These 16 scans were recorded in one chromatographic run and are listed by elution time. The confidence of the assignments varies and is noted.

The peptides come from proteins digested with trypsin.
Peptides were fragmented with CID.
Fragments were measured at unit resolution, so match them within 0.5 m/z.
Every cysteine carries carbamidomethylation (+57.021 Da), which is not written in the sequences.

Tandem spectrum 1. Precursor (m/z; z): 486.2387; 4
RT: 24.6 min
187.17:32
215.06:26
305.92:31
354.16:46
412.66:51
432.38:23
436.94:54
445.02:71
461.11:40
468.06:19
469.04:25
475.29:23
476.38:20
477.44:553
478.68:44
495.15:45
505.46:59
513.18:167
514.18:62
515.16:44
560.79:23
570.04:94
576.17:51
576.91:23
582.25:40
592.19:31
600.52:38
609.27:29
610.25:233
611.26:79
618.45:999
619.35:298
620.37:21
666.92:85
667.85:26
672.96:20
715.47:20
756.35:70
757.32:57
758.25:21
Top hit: TPQADPPPEDEHIPKDR, probability 90%
Molecular formula: C83H128N24O30; Calculated monoisotopic mass: 1940.9228 Da; Observed mass: 1940.926 Da
Marked peaks: y8++ 505.46; y9++ 570.04; y10++ 618.45; y11++ 666.92; y12++ 715.47; y12+++ 477.44; b5 513.18; b6 610.25; b5-H2O 495.15; b5 isotope 514.18; b6 isotope 611.26

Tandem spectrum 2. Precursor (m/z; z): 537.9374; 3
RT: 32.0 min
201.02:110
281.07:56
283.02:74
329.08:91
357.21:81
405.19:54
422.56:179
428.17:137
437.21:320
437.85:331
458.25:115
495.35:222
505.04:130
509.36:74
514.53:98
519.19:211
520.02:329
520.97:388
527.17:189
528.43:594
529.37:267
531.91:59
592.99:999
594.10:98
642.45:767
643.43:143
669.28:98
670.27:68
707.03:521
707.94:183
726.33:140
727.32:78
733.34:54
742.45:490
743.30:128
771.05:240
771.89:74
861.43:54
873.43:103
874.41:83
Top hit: AGAEVVGISGDDVASHK, probability 99%
Molecular formula: C67H110N20O26; Calculated monoisotopic mass: 1610.7900 Da; Observed mass: 1610.790 Da
Marked peaks: y9++ 458.25; y12++ 592.99; y13++ 642.45; y14++ 707.03; y15++ 742.45; y15+++ 495.35; b4 329.08; b5 428.17; b6 527.17; b6-H2O 509.36; y10++ or y16+++ 514.53; y16++ or y7 771.05; parent-H2O+++ 531.91

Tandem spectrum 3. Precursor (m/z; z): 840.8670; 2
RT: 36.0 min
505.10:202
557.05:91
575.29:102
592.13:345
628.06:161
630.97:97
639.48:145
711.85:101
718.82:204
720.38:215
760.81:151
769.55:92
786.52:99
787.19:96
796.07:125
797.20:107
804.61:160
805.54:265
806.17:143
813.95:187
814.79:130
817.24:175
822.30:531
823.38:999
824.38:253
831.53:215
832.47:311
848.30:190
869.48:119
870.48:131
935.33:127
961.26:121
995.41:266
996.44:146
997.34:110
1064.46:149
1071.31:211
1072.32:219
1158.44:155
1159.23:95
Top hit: GSTYNYFQQSNTDR, probability 90%
Molecular formula: C71H101N21O27; Calculated monoisotopic mass: 1679.7176 Da; Observed mass: 1679.719 Da
Marked peaks: y5 592.13; y6 720.38; y7 848.30; y8 995.41; b8 961.26; b9-H2O 1071.31; b9-NH3 1072.32; b5-H2O or y4 505.10; y9 or b10-H2O 1158.44; y8 isotope 996.44

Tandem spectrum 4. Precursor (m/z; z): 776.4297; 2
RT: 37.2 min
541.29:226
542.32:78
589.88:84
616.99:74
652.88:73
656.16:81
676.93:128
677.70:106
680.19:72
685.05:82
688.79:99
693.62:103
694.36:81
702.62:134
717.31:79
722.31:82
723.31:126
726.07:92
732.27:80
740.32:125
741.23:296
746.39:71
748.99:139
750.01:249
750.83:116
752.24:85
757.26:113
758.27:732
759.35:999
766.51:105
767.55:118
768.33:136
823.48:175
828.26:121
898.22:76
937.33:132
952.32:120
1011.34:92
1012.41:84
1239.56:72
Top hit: AQISSNQGGPAPALIK, probability 90%
Molecular formula: C67H114N20O22; Calculated monoisotopic mass: 1550.8417 Da; Observed mass: 1550.845 Da
Marked peaks: y5 541.29; y8 766.51; y9 823.48; y13 1239.56; y14++ 676.93; b11 1011.34; b8-H2O 768.33; a8 758.27; parent-H2O++ 767.55; y5 isotope 542.32

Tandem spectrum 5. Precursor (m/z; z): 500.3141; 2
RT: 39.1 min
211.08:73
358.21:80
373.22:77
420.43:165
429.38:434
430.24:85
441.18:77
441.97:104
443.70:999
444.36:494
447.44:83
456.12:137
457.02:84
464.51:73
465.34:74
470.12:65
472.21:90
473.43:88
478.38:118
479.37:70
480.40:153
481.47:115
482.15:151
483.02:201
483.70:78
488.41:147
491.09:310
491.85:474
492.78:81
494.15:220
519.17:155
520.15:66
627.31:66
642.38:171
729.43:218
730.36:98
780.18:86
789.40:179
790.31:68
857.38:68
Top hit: AAQSGIVLLK, probability 99%
Molecular formula: C45H82N12O13; Calculated monoisotopic mass: 998.6124 Da; Observed mass: 998.614 Da
Marked peaks: y3 373.22; y4 472.21; y6 642.38; y7 729.43; y8 857.38; y8++ 429.38; b4 358.21; b7 627.31; parent-H2O++ 491.09; y7 isotope 730.36

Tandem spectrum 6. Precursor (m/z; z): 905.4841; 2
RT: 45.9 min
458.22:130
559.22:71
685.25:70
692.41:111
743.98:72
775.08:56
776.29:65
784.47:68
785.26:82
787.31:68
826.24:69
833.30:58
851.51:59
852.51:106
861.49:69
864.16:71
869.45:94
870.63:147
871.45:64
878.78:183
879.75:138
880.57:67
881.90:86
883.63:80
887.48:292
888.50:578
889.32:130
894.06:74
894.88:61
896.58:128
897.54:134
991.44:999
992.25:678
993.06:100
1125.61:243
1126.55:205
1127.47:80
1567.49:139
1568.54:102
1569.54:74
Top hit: LQGEEQPQLEVTPITK, probability 90%
Molecular formula: C79H132N20O28; Calculated monoisotopic mass: 1808.9520 Da; Observed mass: 1808.954 Da
Marked peaks: y4 458.22; y5 559.22; y7 787.31; y10 1125.61; y14++ 785.26; b6 685.25; parent-H2O++ 896.58; y10 isotope 1126.55

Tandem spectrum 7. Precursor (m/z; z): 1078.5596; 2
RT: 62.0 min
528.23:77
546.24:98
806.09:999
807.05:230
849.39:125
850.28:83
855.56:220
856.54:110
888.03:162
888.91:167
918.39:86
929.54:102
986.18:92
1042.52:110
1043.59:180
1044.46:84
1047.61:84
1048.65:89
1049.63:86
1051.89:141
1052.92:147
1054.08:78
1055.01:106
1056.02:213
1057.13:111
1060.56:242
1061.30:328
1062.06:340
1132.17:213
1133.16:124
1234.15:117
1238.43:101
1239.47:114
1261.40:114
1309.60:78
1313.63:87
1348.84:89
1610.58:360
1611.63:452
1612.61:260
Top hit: SVLFVPGM(ox)APLNNEDVVNPK, probability 60%
Observed mass: 2155.105 Da
Marked peaks: y11 1238.43; y12 1309.60; y15 1610.58; y15++ 806.09; y16++ 855.56; b5 546.24; b9 918.39; b5-H2O 528.23

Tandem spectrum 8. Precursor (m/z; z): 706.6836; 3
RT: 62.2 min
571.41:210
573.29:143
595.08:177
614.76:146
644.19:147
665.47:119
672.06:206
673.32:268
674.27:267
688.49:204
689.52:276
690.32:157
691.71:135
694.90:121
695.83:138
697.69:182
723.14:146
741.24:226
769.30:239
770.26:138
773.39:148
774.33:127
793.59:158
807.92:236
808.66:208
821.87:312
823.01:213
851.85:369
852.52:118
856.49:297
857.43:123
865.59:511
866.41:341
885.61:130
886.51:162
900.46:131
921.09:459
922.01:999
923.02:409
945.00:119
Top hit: DCLSGWGGHVYLVTPTEVK, probability 99%
Molecular formula: C95H144N24O29S; Calculated monoisotopic mass: 2117.0252 Da; Observed mass: 2117.029 Da
Marked peaks: y5 573.29; y8 886.51; y12++ 672.06; y14++ 793.59; y16++ 865.59; y17++ 922.01; b12++ 673.32; b13++ 723.14; y7 or b14++ 773.39; y15++ or b15++ 821.87

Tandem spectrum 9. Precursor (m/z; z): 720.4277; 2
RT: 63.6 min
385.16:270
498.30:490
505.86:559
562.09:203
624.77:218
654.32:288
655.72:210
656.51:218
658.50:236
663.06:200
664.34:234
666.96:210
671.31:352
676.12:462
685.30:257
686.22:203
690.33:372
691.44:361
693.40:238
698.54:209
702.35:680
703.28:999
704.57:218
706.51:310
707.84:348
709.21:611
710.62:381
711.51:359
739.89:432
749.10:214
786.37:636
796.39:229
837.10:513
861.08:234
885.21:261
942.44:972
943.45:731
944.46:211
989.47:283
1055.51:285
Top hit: ISALIGVDPVAGLSK, probability 90%
Molecular formula: C65H114N16O20; Calculated monoisotopic mass: 1438.8395 Da; Observed mass: 1438.841 Da
Marked peaks: y7 671.31; y8 786.37; y10 942.44; y11 1055.51; y14++ 664.34; b4 385.16; b5 498.30; b7 654.32; y10 isotope 943.45

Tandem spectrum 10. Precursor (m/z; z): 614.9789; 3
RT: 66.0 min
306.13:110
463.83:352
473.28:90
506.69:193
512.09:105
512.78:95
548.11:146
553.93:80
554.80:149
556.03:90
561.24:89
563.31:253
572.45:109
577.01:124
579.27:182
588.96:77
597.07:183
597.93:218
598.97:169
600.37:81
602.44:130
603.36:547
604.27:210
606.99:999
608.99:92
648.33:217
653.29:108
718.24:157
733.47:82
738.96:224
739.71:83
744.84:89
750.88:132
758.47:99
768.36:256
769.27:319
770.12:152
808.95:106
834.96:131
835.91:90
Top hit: GTTDCLGHVALVAELMR, probability 90%
Molecular formula: C77H131N23O25S2; Calculated monoisotopic mass: 1841.9128 Da; Observed mass: 1841.915 Da
Marked peaks: y2 306.13; y4 548.11; y6 718.24; b10++ 506.69; b11++ 563.31; b15++ 769.27; b16++ 834.96; y11-H2O++ 588.96; b6 or b13++ 648.33; parent-H2O+++ 608.99

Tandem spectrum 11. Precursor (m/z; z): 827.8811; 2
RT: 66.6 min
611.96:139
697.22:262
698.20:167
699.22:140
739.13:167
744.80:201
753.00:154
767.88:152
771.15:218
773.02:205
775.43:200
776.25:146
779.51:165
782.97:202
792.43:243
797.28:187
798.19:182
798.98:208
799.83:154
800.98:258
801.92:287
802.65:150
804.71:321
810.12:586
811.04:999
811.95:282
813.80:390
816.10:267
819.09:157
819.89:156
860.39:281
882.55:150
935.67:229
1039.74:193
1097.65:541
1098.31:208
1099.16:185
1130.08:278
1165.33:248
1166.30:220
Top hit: YVNIDDCWAELTR, probability 90%
Molecular formula: C72H107N19O24S; Calculated monoisotopic mass: 1653.7457 Da; Observed mass: 1653.748 Da
Marked peaks: y6 775.43; y9 1165.33; parent-H2O++ 819.09; y9 isotope 1166.30

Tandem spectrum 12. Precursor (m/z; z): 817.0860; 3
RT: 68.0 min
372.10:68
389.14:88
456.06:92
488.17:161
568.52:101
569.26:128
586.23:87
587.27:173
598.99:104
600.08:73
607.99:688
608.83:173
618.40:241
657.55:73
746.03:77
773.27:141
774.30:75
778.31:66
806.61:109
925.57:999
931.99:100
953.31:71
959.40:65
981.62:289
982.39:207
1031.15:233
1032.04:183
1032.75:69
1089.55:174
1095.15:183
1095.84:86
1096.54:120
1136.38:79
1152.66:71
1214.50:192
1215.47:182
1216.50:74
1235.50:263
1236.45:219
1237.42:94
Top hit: SSGLLKEEYEVPASWWVVQNK, probability 90%
Molecular formula: C113H169N27O34; Calculated monoisotopic mass: 2448.2325 Da; Observed mass: 2448.236 Da
Marked peaks: y3 389.14; y4 488.17; y5 587.27; y6 773.27; y7 959.40; y10 1214.50; y10++ 607.99; b6 586.23; b10 1136.38; b10++ 568.52; b11 1235.50; b11++ 618.40; b14++ 746.03; b16++ 931.99; b17++ 981.62; b18++ 1031.15; b19++ 1095.15; y3-NH3 372.10; b6-NH3 or y5-H2O 569.26; y6 isotope 774.30; y10 isotope 1215.47; b11 isotope 1236.45

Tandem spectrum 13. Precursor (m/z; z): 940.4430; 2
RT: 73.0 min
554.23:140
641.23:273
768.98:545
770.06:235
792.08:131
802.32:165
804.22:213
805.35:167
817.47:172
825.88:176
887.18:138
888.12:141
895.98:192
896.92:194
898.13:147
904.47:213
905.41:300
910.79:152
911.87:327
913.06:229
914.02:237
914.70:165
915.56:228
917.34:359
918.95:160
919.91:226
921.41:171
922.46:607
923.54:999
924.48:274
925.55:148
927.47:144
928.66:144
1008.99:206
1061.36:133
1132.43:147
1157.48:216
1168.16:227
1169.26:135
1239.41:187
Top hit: VMQFLEAQEYSMFTR, probability 90%
Molecular formula: C84H126N20O25S2; Calculated monoisotopic mass: 1878.8644 Da; Observed mass: 1878.871 Da
Marked peaks: y4 554.23; y5 641.23; y6 804.22; y8 1061.36; y9 1132.43; b10 1239.41; b7-NH3 802.32

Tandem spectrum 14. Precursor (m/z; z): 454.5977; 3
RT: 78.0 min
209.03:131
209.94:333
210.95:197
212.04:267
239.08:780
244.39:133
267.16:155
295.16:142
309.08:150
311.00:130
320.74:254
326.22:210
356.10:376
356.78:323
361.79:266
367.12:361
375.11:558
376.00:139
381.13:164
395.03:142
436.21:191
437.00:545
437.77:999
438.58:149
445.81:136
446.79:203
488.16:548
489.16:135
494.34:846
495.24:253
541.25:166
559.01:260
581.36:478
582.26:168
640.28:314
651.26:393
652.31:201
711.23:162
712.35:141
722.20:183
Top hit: TVGGLIVAYLEAR, probability 99%
Molecular formula: C62H104N16O18; Calculated monoisotopic mass: 1360.7715 Da; Observed mass: 1360.771 Da
Marked peaks: y3 375.11; y4 488.16; y5 651.26; y5++ 326.22; y6 722.20; y6++ 361.79; y11++ 581.36; b6 541.25; b7 640.28; b7++ 320.74; b8++ 356.10; b9++ 437.77; b10++ 494.34; b11++ 559.01; y3 isotope 376.00; y4 isotope 489.16; y5 isotope 652.31

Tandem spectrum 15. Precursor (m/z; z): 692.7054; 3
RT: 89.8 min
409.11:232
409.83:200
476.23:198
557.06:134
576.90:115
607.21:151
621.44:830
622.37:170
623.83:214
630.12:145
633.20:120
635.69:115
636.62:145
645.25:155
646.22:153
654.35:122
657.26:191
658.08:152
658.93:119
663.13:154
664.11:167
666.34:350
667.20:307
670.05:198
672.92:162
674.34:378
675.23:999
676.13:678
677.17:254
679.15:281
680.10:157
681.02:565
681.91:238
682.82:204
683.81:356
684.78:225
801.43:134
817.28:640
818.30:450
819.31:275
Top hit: AFDVVLANLASSAPLMPGFR, probability 90%
Molecular formula: C95H150N24O26S; Calculated monoisotopic mass: 2075.0874 Da; Observed mass: 2075.094 Da
Marked peaks: y4 476.23; y5 607.21; y7 817.28; y12++ 623.83; y13++ 681.02; b6 645.25; b14++ 679.15; b13-H2O++ 621.44

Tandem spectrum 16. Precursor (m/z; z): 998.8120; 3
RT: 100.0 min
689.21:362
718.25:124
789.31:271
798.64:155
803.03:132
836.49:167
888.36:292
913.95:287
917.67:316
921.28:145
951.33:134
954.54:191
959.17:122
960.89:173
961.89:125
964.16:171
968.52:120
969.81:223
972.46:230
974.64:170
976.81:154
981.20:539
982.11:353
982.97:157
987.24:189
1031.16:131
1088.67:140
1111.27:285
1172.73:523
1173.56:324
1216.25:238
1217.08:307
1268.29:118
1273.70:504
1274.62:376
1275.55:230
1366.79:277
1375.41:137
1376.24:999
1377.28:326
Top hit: LMGFDSPIFNALAHVLDSDDFPSSGVDK, probability 90%
Molecular formula: C134H200N32O44S; Calculated monoisotopic mass: 2993.4117 Da; Observed mass: 2993.414 Da
Marked peaks: y7 689.21; y8 836.49; y9 951.33; y12 1268.29; y22++ 1172.73; y23++ 1216.25; y24++ 1273.70; y26+++ 917.67; b15-H2O++ 798.64